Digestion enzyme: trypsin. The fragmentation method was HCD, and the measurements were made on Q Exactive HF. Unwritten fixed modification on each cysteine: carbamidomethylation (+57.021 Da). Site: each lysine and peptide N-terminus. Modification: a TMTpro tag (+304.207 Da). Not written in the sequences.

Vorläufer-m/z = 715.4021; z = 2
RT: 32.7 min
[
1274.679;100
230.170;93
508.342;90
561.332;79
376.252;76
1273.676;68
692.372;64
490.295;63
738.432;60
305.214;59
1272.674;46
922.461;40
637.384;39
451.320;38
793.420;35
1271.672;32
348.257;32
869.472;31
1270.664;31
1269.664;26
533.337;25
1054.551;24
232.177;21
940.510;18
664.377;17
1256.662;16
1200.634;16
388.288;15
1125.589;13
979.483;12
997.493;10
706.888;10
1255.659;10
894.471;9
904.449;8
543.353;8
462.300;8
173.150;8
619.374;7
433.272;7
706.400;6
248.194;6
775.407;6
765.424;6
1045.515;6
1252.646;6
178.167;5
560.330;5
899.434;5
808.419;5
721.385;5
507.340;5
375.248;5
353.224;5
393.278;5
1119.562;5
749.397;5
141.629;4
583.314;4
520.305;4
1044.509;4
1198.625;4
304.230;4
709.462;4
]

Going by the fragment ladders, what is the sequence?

The neutral mass calculated from the precursor m/z 715.4021 and charge 2+ is 1428.790 Da.

In the y series, reading runs from the C-terminus and begins at water plus a proton (19.018):
y1 451.320: +432.302 = K(+304.21)
y2 508.342: +57.022 = G
y3 637.384: +129.042 = E
y4 738.432: +101.048 = T
y5 869.472: +131.040 = M
y6 940.510: +71.038 = A
y7 1054.551: +114.041 = N
Delta mass, final y ion to intact peptide (MH+): 375.25 = A with the terminal +304.21

b series (read from the N-terminus; start 1.007, a proton):
b1 376.252: +375.245 = A with the terminal +304.21
b2 490.295: +114.043 = N
b3 561.332: +71.037 = A
b4 692.372: +131.040 = M
b5 793.420: +101.048 = T
b6 922.461: +129.041 = E
b7 979.483: +57.022 = G
Last b ion to whole peptide (MH+, less water): 432.30 = K(+304.21)

The matched peptide reads ANAMTEGK and has a calculated mass of 1428.789 Da.

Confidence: 0.99
Fragment assignments: 508.342 -> y2, 561.332 -> b3, 376.252 -> b1, 692.372 -> b4, 490.295 -> b2, 738.432 -> y4, 305.214 -> tag ion, 922.461 -> b6, 637.384 -> y3, 451.320 -> y1, 793.420 -> b5, 348.257 -> a1, 869.472 -> y5, 533.337 -> a3, 1054.551 -> y7, 940.510 -> y6, 664.377 -> a4, 979.483 -> b7, 706.888 -> parent-NH3^2, 894.471 -> a6, 904.449 -> b6-H2O, 462.300 -> a2, 619.374 -> y3-H2O, 706.400 -> parent-H2O^2, 775.407 -> b5-H2O, 765.424 -> a5